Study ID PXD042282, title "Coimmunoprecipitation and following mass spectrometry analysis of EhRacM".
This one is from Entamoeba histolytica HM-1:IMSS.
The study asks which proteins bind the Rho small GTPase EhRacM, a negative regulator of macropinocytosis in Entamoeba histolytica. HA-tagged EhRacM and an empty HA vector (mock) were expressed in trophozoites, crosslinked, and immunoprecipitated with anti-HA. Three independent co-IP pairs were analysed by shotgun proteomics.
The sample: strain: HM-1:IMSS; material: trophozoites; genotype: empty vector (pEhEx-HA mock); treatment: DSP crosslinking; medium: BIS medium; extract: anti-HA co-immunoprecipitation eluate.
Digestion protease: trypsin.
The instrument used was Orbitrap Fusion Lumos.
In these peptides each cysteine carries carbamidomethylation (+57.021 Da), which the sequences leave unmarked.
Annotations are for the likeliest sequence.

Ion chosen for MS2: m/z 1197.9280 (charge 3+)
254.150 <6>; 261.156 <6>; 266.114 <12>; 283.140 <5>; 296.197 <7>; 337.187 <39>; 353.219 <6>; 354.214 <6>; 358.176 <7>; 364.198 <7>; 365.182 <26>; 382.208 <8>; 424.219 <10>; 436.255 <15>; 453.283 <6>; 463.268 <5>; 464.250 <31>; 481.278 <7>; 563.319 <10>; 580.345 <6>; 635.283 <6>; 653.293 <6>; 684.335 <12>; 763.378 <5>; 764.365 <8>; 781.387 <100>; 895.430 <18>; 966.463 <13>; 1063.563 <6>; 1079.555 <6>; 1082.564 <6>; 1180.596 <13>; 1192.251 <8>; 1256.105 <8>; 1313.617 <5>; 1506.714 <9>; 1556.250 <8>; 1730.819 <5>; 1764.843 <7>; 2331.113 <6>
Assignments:
mz,ion
261.156,y2 +NK
424.219,y3 +Y
684.335,y5 +PY
781.387,y6 +P
895.430,y7 +N
966.463,y8 +A
1079.555,y9 +L
1180.596,y10 +T
1764.843,y16
1256.105,y23^2
1313.617,y24^2 +D
1506.714,y27^2 +CIL
1556.250,y28^2 +V
283.140,b3 +QGP
382.208,b4 +V
481.278,b5 +V
580.345,b6 +V
764.365,y6-17
266.114,b3-17
364.198,b4-18
365.182,b4-17
463.268,b5-18
464.250,b5-17
563.319,b6-17
1063.563,b10-18
354.214,a4
453.283,a5
1192.251,prec-17^3
254.150,internal GPV
296.197,internal PVV
353.219,internal GPVV
358.176,internal PPY
635.283,internal PPYYN
Top hit: QGPVVVCILDGFGIDKEGPGNCVTLANPPYYNK
Certainty: 90%
Could also be: none in contention
Monoisotopic mass: 3590.7538 Da; Precursor error: +2.3 ppm; Bond coverage: 15 of 32; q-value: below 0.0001